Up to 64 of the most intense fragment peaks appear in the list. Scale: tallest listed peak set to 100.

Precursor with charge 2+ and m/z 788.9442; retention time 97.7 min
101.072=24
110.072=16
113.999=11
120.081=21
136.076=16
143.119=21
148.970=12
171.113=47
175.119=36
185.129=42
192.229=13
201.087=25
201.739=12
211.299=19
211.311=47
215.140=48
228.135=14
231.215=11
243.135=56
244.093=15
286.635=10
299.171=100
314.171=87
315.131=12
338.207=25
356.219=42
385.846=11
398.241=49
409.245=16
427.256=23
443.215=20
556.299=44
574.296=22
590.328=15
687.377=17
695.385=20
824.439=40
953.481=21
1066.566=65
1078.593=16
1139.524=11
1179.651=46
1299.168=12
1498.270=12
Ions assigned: 175.119: y1 +R | 574.296: y5 | 687.377: y6 +I | 824.439: y7 +H | 953.481: y8 +E | 1066.566: y9 +I | 1179.651: y10 +L | 590.328: y10++ | 171.113: b2 +AV | 299.171: b3 +Q | 398.241: b4 +V | 695.385: y12-NH3++ | 143.119: a2 | 215.140: internal-IE-CO | 228.135: internal-VQ | 243.135: internal-IE | 338.207: internal-LIE-H2O | 356.219: internal-LIE | 101.072: immonium Q | 110.072: immonium H
Leading candidate: AVQVLIEHIGNLDR [99%]
Monoisotopic mass: 1575.8733 Da
Error: +0.4 ppm
Bonds covered: 9 of 13
Protein: Clathrin heavy chain 1 (CLTC, Q00610)
Stretches of unproven order: A1-V2, G10-D13

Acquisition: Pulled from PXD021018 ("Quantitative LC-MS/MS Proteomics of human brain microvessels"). Biological source: Homo sapiens. Enzyme: trypsin. The peptide ions were fragmented by HCD; the mass spectrometer was Q Exactive HF.